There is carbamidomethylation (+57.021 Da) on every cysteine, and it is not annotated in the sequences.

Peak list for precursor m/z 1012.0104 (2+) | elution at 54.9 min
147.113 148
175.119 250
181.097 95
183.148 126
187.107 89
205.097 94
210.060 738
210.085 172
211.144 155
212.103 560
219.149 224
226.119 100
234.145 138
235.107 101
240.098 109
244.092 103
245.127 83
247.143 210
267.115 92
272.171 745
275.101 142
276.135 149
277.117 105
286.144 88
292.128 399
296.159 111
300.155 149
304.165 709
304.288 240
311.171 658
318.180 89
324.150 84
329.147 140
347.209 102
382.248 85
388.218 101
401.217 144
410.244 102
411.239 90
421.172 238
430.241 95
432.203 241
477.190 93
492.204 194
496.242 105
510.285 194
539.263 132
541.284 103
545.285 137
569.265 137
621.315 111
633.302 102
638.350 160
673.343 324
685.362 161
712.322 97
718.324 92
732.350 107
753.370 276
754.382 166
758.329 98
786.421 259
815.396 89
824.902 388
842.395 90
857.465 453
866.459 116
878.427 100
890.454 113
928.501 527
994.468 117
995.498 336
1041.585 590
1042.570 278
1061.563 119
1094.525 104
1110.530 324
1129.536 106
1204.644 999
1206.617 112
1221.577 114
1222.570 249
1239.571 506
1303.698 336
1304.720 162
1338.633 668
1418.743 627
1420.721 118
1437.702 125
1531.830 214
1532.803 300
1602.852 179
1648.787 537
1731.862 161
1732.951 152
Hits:
- YQEALDVYLAALQICPR (90%)
Chemical formula: C91H143N23O27S | Calculated monoisotopic mass: 2022.0244 Da | Bonds covered: 15 of 16 | Organism: Toxoplasma gondii | Order taken from the database: Y1-Q2
Peak identities:
m/z 175.119: y1
m/z 272.171: y2
m/z 432.203: y3
m/z 545.285: y4
m/z 673.343: y5
m/z 786.421: y6
m/z 857.465: y7
m/z 928.501: y8
m/z 1041.585: y9
m/z 1204.644: y10
m/z 1303.698: y11
m/z 1418.743: y12
m/z 1531.830: y13
m/z 1602.852: y14
m/z 866.459: y15^2
m/z 292.128: b2
m/z 421.172: b3
m/z 492.204: b4
m/z 275.101: b2-NH3
m/z 300.155: internal ALD
m/z 329.147: internal QEA

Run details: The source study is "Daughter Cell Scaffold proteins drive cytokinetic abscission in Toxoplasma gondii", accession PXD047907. This sample is of Toxoplasma gondii GT1 origin. Experimental condition: material: tachyzoites. The protease here was trypsin. MS/MS acquired on Q Exactive.